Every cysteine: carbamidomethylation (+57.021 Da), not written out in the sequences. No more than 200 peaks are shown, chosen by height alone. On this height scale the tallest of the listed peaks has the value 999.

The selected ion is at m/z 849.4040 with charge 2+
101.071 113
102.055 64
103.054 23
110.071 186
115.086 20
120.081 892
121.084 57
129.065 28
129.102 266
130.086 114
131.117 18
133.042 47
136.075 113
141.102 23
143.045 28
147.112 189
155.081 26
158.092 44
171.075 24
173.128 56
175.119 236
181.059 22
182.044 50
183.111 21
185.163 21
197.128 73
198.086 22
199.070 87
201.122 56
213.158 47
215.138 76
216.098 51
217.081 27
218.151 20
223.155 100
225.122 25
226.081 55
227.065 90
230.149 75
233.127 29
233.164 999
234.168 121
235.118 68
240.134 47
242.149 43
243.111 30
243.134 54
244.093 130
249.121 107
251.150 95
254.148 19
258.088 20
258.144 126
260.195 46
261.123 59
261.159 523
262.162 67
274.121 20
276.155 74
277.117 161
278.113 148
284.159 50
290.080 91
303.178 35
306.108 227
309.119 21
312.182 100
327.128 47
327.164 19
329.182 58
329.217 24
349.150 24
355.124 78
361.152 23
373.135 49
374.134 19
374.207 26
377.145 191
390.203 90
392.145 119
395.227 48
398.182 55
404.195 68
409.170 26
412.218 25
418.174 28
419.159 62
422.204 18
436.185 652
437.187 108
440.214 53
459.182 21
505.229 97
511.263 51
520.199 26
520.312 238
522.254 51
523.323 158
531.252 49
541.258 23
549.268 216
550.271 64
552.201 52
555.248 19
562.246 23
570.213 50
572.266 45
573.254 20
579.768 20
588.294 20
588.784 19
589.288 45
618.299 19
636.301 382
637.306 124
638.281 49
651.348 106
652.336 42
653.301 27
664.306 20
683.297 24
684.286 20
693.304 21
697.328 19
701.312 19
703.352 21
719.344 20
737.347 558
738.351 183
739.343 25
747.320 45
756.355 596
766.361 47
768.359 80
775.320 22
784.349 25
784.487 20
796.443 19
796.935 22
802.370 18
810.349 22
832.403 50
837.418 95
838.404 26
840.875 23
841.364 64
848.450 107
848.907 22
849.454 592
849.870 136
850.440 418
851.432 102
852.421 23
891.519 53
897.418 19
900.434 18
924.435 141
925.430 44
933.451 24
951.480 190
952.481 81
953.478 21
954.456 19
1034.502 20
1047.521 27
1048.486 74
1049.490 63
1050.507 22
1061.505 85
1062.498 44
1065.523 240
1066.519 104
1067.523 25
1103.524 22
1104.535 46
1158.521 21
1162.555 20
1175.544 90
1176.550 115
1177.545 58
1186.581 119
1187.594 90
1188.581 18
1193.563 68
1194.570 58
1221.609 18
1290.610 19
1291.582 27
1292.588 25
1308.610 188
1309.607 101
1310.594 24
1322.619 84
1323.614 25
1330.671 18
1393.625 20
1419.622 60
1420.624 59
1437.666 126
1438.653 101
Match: LFEDQNTLTSICEK - 99%
Chemical formula: C72H116N18O27S; Share of listed intensity explained: 51%; Protein: Exportin-2 (CSE1L, P55060); Protein positions: 333-346; Taxon: Homo sapiens; Observed mass: 1696.793 Da
Interpreted peaks: imm(Q) = 101.071, imm(E) = 102.055, imm(F) = 120.081, imm(F) M+1 = 121.084, y1-H2O = 129.102, y1-NH3 = 130.086, imm(C(cam)) = 133.042, y1 = 147.112, internal-SI-CO = 173.128, internal-SI-H2O = 183.111, internal-TL-H2O = 197.128, internal-NT-H2O = 198.086, internal-SI = 201.122, internal-TL = 215.138, internal-NT = 216.098, a2 = 233.164, a2 M+1 = 234.168, internal-QN = 243.111, internal-DQ = 244.093, internal-FE-CO = 249.121, y2-H2O = 258.144, b2 = 261.159, b2 M+1 = 262.162, internal-IC = 274.121, y2 = 276.155, internal-FE = 277.117, internal-CE = 290.080, internal-NTL = 329.182, internal-EDQ-H2O = 355.124, internal-SIC = 361.152, internal-EDQ = 373.135, internal-FED-H2O = 374.134, b3 = 390.203, internal-FED = 392.145, y3-H2O = 418.174, y3-NH3 = 419.159, y3 = 436.185, y3 M+1 = 437.187, internal-DQNT = 459.182, b4 = 505.229, internal-FEDQ = 520.199, y4 = 549.268, y4 M+1 = 550.271, y10-H2O++ = 588.294, y10-NH3++ = 588.784, y5 = 636.301, y5 M+1 = 637.306, y6-H2O = 719.344, y6 = 737.347, y6 M+1 = 738.351, y13-NH3++ = 784.349, y8 = 951.480, y8 M+1 = 952.481, y8 M+2 = 953.478, y9-H2O = 1047.521, y9-NH3 = 1048.486, y9-NH3 M+1 = 1049.490, y9 = 1065.523, y9 M+1 = 1066.519, y9 M+2 = 1067.523, y10-NH3 = 1176.550, y10-NH3 M+1 = 1177.545, y11-NH3 = 1291.582, y11-NH3 M+1 = 1292.588, y11 = 1308.610, y11 M+1 = 1309.607

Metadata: Organism of origin: Homo sapiens. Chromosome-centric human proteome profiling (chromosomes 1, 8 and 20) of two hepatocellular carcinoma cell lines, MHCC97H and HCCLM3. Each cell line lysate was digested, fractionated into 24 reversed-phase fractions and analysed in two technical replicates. Conditions of this sample: run type: fraction series; strain: HCCLM3; material: cells; health: hepatocellular carcinoma; method: Q Exactive, data-dependent LC-MS/MS. The spectra were recorded with HCD fragmentation.